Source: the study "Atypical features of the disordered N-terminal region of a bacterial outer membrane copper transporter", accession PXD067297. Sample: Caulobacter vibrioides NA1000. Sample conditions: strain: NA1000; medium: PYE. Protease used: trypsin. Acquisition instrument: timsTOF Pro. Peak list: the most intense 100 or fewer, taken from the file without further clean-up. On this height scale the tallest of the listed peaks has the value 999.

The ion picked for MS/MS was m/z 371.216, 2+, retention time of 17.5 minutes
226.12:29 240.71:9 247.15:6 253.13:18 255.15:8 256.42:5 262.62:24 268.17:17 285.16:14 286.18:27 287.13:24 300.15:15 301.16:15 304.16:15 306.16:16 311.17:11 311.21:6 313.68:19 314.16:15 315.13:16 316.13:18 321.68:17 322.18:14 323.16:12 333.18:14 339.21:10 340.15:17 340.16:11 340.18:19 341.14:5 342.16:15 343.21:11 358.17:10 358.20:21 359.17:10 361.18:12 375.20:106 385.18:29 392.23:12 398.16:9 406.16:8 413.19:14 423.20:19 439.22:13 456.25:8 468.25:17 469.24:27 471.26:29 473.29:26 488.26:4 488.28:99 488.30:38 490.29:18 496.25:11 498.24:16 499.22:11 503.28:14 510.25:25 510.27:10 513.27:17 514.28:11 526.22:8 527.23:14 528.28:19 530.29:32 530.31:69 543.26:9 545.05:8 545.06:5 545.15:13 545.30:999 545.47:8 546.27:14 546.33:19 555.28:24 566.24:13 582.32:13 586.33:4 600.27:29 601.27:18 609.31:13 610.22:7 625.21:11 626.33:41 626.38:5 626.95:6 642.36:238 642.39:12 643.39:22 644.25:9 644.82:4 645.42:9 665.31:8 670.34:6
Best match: VPGLAER (firm)
Modified residues: none; Molecular formula: C32H56N10O10; Intensity explained: 56%; Cleavages seen: 5 of 6; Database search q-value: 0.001; Source protein: Nitrogen assimilation regulatory protein ntrX (ntrX, A0A0H3C963); Protein positions: 307-313; Organism: Caulobacter vibrioides; Precursor neutral mass: 740.417 Da; Residues the ladder does not order: E6-R7
Ion assignments:
304.16 → y2
375.20 → y3
488.28 → y4
545.30 → y5
642.36 → y6
321.68 → y6 2+
287.13 → y2-NH3
358.17 → y3-NH3
471.26 → y4-NH3
528.28 → y5-NH3
268.17 → int. PGL
468.25 → int. PGLAE